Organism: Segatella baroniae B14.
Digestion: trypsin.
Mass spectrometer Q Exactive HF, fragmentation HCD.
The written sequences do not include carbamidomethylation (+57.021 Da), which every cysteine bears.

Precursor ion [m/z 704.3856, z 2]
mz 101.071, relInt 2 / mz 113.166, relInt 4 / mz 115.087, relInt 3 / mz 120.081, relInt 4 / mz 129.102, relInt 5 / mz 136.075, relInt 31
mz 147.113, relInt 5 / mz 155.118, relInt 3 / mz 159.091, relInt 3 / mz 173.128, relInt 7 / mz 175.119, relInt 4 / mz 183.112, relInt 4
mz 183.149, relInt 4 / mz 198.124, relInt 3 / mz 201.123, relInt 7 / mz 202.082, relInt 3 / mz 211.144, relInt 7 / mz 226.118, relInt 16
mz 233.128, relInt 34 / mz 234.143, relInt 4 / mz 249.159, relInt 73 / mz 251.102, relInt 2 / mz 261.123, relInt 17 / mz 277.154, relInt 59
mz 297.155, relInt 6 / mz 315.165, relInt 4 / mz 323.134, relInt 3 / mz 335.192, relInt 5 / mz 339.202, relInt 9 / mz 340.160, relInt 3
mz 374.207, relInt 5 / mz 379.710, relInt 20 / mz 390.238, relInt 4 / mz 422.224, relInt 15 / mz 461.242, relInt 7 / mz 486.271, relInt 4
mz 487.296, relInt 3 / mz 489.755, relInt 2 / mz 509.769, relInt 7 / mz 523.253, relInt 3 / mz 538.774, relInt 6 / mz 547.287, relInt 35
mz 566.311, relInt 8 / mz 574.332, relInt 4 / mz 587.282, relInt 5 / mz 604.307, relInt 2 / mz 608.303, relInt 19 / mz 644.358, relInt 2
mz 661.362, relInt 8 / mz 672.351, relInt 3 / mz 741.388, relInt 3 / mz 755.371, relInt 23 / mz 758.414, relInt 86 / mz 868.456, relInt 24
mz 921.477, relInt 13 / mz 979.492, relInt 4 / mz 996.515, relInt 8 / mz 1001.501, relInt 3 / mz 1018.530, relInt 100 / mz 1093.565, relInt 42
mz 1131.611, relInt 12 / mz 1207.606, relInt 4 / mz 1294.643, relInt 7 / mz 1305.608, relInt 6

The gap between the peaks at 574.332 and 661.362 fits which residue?
The interval measures 87.030 and matches serine (S), residue mass 87.032.

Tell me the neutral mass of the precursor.
It is 1406.757 Da, since (m/z − 1.00728) × 2 gives that value.

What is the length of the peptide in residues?
A total of 12 residues.

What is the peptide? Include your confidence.
YILPYPSSAIQR
Reliability: 99%
Lower-ranked matches: n/a

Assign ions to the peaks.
{"101.071": "imm. Q", "136.075": "imm. Y", "175.119": "y1+", "183.149": "internal LP-CO", "211.144": "internal LP", "233.128": "internal PY-CO", "249.159": "a2+", "261.123": "internal PY", "277.154": "b2+", "374.207": "internal LPY", "379.710": "y7++", "390.238": "b3+", "461.242": "y8++", "487.296": "b4+", "509.769": "y9++", "566.311": "y10++", "574.332": "y5+", "661.362": "y6+", "741.388": "y7-NH3+", "758.414": "y7+", "921.477": "b8+", "1001.501": "y9-NH3+", "1018.530": "y9+", "1131.611": "y10+"}

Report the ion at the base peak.
m/z 1018.530 = y9+; the last 9 residues (PYPSSAIQR), charge 1+.

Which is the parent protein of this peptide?
Putative membrane protein (PBR_2084, D8DY48), residues 658 to 669.